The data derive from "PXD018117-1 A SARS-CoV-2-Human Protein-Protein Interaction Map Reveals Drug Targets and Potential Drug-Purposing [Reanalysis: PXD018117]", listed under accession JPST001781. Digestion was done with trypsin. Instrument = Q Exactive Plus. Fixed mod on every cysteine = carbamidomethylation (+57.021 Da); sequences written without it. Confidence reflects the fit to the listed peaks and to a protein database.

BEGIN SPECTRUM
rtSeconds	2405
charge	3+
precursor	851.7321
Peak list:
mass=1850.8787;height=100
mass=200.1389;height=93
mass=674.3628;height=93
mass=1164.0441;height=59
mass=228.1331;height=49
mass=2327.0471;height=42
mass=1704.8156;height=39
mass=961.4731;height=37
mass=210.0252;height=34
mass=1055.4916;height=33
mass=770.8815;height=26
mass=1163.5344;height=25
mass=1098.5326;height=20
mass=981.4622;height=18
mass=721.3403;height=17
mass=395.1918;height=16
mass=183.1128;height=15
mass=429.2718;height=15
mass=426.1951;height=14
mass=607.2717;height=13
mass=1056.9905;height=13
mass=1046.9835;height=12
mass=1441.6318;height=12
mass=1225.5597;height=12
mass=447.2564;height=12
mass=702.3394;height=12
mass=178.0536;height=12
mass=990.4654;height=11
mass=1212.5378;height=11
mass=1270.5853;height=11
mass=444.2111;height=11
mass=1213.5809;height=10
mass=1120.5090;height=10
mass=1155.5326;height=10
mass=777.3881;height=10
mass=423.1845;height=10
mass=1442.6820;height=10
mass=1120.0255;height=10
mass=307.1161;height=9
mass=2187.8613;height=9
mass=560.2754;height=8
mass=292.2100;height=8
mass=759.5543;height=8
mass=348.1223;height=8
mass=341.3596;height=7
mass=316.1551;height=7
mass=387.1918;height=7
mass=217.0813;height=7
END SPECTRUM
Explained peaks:
674.3628	y6
961.4731	y9
1098.5326	y10
721.3403	y13²⁺
770.8815	y14²⁺
1850.8787	y16
1055.4916	y18²⁺
1120.0255	y19²⁺
1163.5344	y20²⁺
228.1331	b2
444.2111	b4
560.2754	y5-NH3
981.4622	y17-NH3²⁺
1046.9835	y18-NH3²⁺
426.1951	b4-H2O
200.1389	a2
217.0813	internal SE
348.1223	internal SEM
1164.0441	y20²⁺ iso1
Possible identities:
1. NLSEMQFYVTQNHGTEPPFTGR [fairly high, 90%]
Modified residues: none | Formula: C112H165N31O36S | Monoisotopic mass: 2552.1754 Da | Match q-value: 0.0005 | Order taken from the database: N1-L2, M5-Q6, F7-Y8, T10-N12, G14-E16, P17-R22